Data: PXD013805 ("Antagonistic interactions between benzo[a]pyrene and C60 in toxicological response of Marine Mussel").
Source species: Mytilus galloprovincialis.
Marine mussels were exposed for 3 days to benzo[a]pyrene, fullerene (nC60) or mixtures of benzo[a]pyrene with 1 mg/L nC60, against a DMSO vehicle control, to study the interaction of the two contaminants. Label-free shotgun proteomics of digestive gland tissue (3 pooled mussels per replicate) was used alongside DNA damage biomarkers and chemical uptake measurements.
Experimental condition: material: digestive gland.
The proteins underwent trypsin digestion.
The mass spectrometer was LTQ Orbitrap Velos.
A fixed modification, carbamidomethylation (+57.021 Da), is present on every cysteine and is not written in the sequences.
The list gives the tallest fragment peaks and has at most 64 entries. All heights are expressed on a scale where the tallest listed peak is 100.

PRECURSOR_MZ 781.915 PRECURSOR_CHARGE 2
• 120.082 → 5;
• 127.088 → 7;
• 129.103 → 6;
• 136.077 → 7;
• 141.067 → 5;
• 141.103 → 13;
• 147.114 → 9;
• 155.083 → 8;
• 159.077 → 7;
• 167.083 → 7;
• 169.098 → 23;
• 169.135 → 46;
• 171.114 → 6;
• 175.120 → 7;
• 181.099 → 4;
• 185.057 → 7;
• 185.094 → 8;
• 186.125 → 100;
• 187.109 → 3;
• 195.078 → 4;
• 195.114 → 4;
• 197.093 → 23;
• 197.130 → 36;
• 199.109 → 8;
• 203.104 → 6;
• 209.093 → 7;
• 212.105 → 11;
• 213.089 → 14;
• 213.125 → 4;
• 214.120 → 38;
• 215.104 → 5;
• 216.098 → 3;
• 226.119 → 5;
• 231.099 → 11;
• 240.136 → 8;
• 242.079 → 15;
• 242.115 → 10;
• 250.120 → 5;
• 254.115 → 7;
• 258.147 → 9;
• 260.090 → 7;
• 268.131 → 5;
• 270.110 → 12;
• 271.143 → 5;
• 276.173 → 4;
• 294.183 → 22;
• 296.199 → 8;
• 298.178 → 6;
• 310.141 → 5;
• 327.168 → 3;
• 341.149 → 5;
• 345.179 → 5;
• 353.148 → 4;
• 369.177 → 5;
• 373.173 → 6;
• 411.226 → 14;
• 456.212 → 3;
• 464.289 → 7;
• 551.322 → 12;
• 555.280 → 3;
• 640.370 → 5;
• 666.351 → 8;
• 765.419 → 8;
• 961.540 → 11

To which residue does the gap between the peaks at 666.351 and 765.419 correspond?
That is a gap of 99.068, so it matches valine (V) (residue mass 99.068).

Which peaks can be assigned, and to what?
immonium F at 120.082 | y1-H2O at 129.103 | y1 at 147.114 | a2 at 186.125 | b2-NH3 at 197.093 | b2 at 214.120 | VGT-H2O internal at 240.136 | DSG-H2O internal at 242.079 | b3-NH3 at 254.115 | VGT internal at 258.147 | DSG internal at 260.090 | b3 at 271.143 | y2-H2O at 276.173 | y2 at 294.183 | PVV internal at 296.199 | TPV internal at 298.178 | DSGL internal at 373.173 | PVVD internal at 411.226 | y4 at 464.289 | y5 at 551.322 | PVVDSG internal at 555.280 | y6 at 666.351 | y7 at 765.419 | y9 at 961.540

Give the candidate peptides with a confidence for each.
NVGTETPVVDSGLFK
Reliability: 0.99

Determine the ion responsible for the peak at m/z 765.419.
m/z 765.419 is y7: the last 7 residues (VDSGLFK), charge 1+.

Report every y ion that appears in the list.
y1, y2, y4, y5, y6, y7 and y9.